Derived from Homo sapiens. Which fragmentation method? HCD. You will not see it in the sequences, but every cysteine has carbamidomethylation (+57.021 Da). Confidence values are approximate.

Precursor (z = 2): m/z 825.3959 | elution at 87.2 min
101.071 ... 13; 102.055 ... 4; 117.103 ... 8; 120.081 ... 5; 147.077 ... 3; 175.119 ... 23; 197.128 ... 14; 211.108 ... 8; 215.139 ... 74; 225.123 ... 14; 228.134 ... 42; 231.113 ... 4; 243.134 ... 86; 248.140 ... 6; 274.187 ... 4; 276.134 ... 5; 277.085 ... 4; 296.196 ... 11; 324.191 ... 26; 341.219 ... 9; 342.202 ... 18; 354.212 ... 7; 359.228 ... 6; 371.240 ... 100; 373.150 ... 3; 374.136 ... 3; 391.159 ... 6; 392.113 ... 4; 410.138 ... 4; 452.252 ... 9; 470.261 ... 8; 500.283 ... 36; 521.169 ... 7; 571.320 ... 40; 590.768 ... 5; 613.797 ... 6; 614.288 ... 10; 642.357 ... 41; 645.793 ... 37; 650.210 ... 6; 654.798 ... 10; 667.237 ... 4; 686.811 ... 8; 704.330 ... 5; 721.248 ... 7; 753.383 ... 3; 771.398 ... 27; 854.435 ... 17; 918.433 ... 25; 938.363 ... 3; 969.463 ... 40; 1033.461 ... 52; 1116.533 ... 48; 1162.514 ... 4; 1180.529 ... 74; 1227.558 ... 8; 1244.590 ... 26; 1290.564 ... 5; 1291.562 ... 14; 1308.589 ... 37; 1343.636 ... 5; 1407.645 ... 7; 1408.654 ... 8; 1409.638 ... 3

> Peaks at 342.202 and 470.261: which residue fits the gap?
The difference is 128.059, which corresponds to glutamine (Q), residue mass 128.059.

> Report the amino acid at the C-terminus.
Arginine (R).

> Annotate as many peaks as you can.
y3: 371.240
b2: 243.134
a2: 215.139
y10: 1180.529
y9: 1033.461
y10-CH4SO: 1116.533
internal VQ: 228.134
y6: 642.357
y5: 571.320
y9-CH4SO: 969.463
y11: 1308.589
y11-H2O^2: 645.793
y4: 500.283
y7: 771.398
y11-CH4SO: 1244.590
b3-H2O: 324.191
y8: 918.433
y1: 175.119
b3: 342.202
y8-CH4SO: 854.435
internal PV: 197.128
b2-H2O: 225.123
y11-NH3: 1291.562
Imm-Q: 101.071
y11^2: 654.798
b4-H2O: 452.252
internal LVQ: 341.219
b4: 470.261
y12 13C: 1408.654
y3-NH3: 354.212
y12: 1407.645
internal QFD: 391.159
internal QF-CO: 248.140
y10^2: 590.768
y12^2: 704.330
Imm-F: 120.081
internal QF: 276.134
internal DM[Oxidation]E: 392.113
y10-H2O: 1162.514
a1: 102.055
y2: 274.187
internal M[Oxidation]E: 277.085
internal FDM[Oxidation]: 410.138
y7-H2O: 753.383

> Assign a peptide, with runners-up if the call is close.
- ELVQFDM[Oxidation]EAAEPVR [99%]

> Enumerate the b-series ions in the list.
b2, b3 and b4.

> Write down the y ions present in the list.
y1, y2, y3, y4, y5, y6, y7, y8, y9, y10, y11 and y12.

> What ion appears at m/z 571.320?
Peak m/z 571.320 -> y5: the last 5 residues (AEPVR), charge 1+.